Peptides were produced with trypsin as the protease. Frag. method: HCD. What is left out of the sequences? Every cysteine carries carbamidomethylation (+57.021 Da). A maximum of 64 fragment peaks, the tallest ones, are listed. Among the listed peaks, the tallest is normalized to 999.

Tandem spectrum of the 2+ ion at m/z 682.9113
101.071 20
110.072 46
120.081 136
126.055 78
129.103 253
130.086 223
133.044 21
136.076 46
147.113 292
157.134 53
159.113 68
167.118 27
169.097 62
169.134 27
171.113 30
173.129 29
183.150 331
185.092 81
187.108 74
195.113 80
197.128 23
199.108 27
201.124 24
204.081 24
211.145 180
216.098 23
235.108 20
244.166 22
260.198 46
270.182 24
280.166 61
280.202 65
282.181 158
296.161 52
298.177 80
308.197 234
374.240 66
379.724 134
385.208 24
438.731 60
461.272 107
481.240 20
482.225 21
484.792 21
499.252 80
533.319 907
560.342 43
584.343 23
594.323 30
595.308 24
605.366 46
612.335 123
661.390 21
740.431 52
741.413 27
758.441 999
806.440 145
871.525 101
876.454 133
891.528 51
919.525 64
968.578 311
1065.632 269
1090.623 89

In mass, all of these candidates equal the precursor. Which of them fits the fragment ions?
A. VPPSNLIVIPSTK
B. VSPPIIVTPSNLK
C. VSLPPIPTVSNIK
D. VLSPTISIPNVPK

VSLPPIPTVSNIK, option C. Tally of matched b and y ions: 2 for A, 8 for B, 14 for C and 6 for D.

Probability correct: 0.99
Assigned peaks: y1-H2O 129.103; y1-NH3 130.086; y1 147.113; a2 159.113; PP-CO internal 167.118; b2-H2O 169.097; PT-CO internal 171.113; SL-CO internal 173.129; LP-CO internal 183.150; b2 187.108; PP internal 195.113; PT internal 199.108; SL internal 201.124; LP internal 211.145; y2 260.198; SLP-H2O internal 280.166; b3-H2O 282.181; SLP internal 298.177; LPP internal 308.197; y3 374.240; y7(2+) 379.724; PTVS internal 385.208; y4 461.272; y9(2+) 484.792; PTVSN internal 499.252; y10(2+) 533.319; y5 560.342; PPIPTV internal 605.366; PTVSNI internal 612.335; y6 661.390; y7-H2O 740.431; y7-NH3 741.413; y7 758.441; y8 871.525; y9 968.578; y10 1065.632